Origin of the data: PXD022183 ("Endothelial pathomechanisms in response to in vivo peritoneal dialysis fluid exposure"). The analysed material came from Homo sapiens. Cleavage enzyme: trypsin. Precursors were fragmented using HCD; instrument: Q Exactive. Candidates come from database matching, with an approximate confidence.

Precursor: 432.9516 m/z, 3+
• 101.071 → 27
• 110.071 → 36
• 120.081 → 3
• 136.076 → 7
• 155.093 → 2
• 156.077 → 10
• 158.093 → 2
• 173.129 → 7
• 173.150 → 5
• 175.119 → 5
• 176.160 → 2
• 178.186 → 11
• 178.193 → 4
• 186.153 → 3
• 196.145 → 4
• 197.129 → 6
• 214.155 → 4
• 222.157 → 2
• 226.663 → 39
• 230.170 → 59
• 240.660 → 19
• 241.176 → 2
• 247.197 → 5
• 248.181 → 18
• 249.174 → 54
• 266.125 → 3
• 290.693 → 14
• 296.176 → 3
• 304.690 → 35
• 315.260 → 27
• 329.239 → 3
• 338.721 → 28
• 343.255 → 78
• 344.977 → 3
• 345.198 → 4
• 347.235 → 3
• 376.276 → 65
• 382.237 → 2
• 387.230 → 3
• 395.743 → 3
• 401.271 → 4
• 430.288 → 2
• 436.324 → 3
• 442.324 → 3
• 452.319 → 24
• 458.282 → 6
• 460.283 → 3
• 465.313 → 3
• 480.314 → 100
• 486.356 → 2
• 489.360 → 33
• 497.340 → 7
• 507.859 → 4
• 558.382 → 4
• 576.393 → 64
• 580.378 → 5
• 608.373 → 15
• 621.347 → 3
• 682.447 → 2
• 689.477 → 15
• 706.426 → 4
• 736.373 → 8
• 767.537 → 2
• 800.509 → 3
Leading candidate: [TMT6plex]-LHQLSLK[TMT6plex], good
Modifications: a TMT 6/10/11-plex tag on the N-terminus and a TMT 6/10/11-plex tag on K7
Mass error: -0.1 ppm
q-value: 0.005
Stretches of unproven order: none
Assignments: 480.314 [b2] | 343.255 [b1] | 376.276 [y1] | 576.393 [y3] | 230.170 [whole tag] | 110.071 [Imm-H] | 304.690 [b3^2+] | 489.360 [y2] | 315.260 [a1] | 101.071 [Imm-Q] | 452.319 [a2] | 240.660 [b2^2+] | 689.477 [y4] | 608.373 [b3] | 580.378 [a3] | 558.382 [y3-18] | 800.509 [y5-17] | 395.743 [b5-18^2+] | 296.176 [b3-17^2+] | 266.125 [internal HQ]